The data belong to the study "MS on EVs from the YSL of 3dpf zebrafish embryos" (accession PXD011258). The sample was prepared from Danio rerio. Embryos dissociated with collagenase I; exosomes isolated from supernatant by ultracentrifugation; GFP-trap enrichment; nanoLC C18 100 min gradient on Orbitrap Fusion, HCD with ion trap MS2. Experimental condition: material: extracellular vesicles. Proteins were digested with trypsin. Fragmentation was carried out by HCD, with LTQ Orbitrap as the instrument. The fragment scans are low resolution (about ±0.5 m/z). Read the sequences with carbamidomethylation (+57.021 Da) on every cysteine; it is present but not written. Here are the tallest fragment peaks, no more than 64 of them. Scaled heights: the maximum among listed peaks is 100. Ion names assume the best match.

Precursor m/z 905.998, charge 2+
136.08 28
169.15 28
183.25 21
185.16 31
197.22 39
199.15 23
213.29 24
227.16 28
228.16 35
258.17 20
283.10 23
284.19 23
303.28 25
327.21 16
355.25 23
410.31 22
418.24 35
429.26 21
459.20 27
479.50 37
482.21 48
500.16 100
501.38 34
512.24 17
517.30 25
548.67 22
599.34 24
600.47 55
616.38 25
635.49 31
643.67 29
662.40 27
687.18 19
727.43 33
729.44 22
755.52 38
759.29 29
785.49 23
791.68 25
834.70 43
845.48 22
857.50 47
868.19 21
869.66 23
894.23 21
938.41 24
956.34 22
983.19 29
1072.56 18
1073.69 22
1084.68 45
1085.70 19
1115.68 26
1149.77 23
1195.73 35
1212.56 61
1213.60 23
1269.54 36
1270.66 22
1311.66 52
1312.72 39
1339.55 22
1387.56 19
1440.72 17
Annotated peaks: y3 +GVK at 303.28, y4 +D at 418.24, y5 +V at 517.30, y6 +V at 616.38, y7 +L at 729.44, y8 +Q at 857.50, y8++ at 429.26, y9 +V at 956.34, y10 +Q at 1084.68, y11 +Q at 1212.56, y12 +V at 1311.66, y13 +E at 1440.72, b2 +(+26.02)-LG at 197.22, b5 +SSE at 500.16, b6 +V at 599.34, b7 +Q at 727.43, b11 at 1195.73, y2-H2O at 228.16, b5-H2O at 482.21, a2 at 169.15, y10 13C at 1085.70, y11 13C at 1213.60, y12 13C at 1312.72
Suggested sequence: (+26.02)-LGSSEVQQVQLVVDGVK
Confidence: 0.85
Modifications: an acetaldehyde adduct on the N-terminus | Bond coverage: 12 of 16 | Species: Danio rerio | Residues the ladder does not order: L1-G2, G15-K17